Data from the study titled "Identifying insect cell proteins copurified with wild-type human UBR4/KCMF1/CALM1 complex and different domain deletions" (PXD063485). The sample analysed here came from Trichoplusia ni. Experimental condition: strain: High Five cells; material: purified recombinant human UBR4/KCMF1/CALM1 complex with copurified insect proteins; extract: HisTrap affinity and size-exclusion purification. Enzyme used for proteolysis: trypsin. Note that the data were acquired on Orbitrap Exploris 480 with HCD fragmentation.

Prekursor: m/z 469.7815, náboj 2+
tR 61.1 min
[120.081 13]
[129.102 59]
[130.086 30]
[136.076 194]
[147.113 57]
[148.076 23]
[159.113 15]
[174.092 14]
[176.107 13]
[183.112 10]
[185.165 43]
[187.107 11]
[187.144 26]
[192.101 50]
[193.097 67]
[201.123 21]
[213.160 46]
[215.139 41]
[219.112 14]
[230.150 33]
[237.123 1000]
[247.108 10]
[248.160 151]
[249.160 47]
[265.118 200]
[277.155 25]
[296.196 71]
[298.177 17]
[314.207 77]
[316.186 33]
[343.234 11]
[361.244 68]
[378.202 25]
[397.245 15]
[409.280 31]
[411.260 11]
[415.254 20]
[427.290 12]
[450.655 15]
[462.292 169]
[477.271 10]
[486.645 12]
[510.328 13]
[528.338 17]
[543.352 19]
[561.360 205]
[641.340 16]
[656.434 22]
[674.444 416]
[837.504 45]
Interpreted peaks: y1-H2O = 129.102, y1-NH3 = 130.086, imm. Y = 136.076, y1 = 147.113, internal VT-H2O = 183.112, internal LV-CO = 185.165, internal TL-CO = 187.144, internal VT = 201.123, internal LV = 213.160, internal TL = 215.139, y2-H2O = 230.150, a2 = 237.123, b2-H2O = 247.108, y2 = 248.160, internal YL-CO = 249.160, b2 = 265.118, internal YL = 277.155, internal LVT-H2O = 296.196, internal TLT-H2O = 298.177, internal LVT = 314.207, internal TLT = 316.186, y3-H2O = 343.234, y3 = 361.244, b3 = 378.202, internal VTLT = 415.254, internal LVTL = 427.290, y4 = 462.292, b4 = 477.271, y5-H2O = 543.352, y5 = 561.360, y6-H2O = 656.434, y6 = 674.444, y7 = 837.504
Call: TYLVTLTK (0.99)
Mods: none | Calculated monoisotopic mass: 937.5484 Da | Error: +0.0 ppm | Explained intensity: 90% | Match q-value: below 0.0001 | Protein match: non-specific protein-tyrosine kinase (LOC113495033, A0A7E5VM51) | Neutral mass: 937.548 Da | Residues the ladder does not order: none